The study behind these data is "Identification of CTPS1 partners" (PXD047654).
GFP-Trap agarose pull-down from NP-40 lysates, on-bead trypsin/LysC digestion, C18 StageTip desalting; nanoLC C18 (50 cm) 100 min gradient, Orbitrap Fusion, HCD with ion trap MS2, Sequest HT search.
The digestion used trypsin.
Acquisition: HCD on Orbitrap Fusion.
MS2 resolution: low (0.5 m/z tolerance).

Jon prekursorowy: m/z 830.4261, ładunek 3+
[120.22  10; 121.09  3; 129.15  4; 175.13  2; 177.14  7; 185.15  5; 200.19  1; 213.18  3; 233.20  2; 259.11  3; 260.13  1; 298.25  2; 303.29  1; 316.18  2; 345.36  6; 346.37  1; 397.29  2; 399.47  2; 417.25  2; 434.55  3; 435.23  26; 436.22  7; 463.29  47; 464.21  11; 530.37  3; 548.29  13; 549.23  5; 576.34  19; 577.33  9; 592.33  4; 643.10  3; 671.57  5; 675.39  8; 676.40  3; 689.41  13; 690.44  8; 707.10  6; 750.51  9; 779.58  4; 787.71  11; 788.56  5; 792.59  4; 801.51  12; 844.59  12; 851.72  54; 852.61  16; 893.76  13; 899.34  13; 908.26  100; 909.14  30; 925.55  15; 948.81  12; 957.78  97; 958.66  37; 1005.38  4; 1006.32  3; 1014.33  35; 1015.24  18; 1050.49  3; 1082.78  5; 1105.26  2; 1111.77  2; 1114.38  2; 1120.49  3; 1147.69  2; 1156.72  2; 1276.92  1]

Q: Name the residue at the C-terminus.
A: K, that is, lysine.

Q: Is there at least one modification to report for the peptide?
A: Affirmative: cyclisation to pyroglutamate on the N-terminus.

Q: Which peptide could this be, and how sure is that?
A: (-17.03)-QFGFIVLTTSAGIMDHEEARRK (99%)

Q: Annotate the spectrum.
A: 303.29 -> y2 | 530.37 -> y4 | 925.55 -> y7 | 643.10 -> y10 2+ | 671.57 -> y11 2+ | 707.10 -> y12 2+ | 750.51 -> y13 2+ | 908.26 -> y16 2+ | 957.78 -> y17 2+ | 1014.33 -> y18 2+ | 259.11 -> b2 | 316.18 -> b3 | 463.29 -> b4 | 576.34 -> b5 | 675.39 -> b6 | 129.15 -> y1-H2O | 948.81 -> y17-H2O 2+ | 435.23 -> a4 | 548.29 -> a5 | 851.72 -> y15 2+ or b16 2+ | 899.34 -> y16-H2O 2+ or y16-NH3 2+ | 120.22 -> imm(F) | 464.21 -> b4 iso1 | 577.33 -> b5 iso1 | 676.40 -> b6 iso1

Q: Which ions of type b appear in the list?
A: b2, b3, b4, b5 and b6.

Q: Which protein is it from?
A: Small ribosomal subunit protein uS8 (RPS15A, P62244), residues 98 to 119.

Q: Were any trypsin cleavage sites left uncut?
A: Missed after R20 and R21; count 2.

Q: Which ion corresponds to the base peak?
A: m/z 908.26 corresponds to y16 2+, i.e. the last 16 residues (LTTSAGIMDHEEARRK), charge 2+.